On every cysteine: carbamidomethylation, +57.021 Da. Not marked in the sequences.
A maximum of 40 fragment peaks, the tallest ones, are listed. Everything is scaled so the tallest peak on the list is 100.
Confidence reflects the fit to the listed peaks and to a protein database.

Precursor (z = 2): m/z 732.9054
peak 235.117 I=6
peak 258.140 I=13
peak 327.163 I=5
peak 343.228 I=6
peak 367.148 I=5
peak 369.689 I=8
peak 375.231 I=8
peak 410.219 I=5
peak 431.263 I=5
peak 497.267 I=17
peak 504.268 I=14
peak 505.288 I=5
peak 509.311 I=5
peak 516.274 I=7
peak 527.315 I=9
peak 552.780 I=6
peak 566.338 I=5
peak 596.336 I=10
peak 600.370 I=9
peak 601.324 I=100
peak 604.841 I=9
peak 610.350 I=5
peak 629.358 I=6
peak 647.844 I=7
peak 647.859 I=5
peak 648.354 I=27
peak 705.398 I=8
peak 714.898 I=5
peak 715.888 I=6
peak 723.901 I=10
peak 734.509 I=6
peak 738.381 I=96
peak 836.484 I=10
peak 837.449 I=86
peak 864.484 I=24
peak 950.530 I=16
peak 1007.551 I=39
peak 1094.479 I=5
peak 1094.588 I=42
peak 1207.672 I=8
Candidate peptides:
#1 GLSLSGIVHPELSR	50%
#2 GLSLSGLVHPELSR	50%
The sequence fits with Ile and with Leu.
Measured neutral mass: 1463.796 Da
Ions assigned for the leading candidate:
| m/z | ion |
|---|---|
| 235.117 | internal HP |
| 258.140 | b3 |
| 375.231 | y3 |
| 410.219 | y7-H2O 2+ |
| 497.267 | b6-H2O |
| 504.268 | y4 |
| 601.324 | y5 |
| 610.350 | b7-H2O |
| 723.901 | prec-H2O 2+ |
| 738.381 | y6 |
| 836.484 | a9 |
| 837.449 | y7 |
| 864.484 | b9 |
| 950.530 | y8 |
| 1007.551 | y9 |
| 1094.588 | y10 |
| 1207.672 | y11 |

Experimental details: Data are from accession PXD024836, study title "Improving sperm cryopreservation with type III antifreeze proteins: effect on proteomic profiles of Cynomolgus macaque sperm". Experimental condition: organism: Macaca fascicularis; material: sperm. Digestion of the proteins employed trypsin. Data acquired on timsTOF Pro.